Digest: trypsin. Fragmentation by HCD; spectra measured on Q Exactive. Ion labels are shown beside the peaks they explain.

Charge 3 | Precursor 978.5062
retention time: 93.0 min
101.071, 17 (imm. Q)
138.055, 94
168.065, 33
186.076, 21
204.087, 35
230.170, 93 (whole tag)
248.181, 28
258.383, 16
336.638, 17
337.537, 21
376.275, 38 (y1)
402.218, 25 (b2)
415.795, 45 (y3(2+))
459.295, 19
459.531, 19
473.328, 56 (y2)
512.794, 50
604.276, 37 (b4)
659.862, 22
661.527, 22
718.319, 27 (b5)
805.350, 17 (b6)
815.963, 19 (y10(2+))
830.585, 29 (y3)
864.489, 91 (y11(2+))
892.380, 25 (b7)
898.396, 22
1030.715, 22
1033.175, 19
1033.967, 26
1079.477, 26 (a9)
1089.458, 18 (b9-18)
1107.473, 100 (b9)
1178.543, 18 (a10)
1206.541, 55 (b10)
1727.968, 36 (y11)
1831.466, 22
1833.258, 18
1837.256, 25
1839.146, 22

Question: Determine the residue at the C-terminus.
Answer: K, that is, lysine.

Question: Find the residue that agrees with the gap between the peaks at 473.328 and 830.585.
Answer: Delta = 357.257; match: lysine (K) with a TMT 6/10/11-plex tag (residue mass 357.258).

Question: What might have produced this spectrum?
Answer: (+229.16)-GDSDNSSSQVPPMLQDTDK(+229.16)PK(+229.16)
ID confidence: near certain
Alternatives: none

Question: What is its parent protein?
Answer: Protein LYRIC (Mtdh, Q80WJ7), residues 524 to 544.

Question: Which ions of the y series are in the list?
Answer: y1, y2, y3, y10 and y11.

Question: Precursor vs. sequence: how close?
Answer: That is an error of -3.0 ppm, since the calculated m/z is 978.5092.

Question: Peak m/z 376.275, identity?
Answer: mz=376.275; ion=y1; description=the last residue (K), charge 1+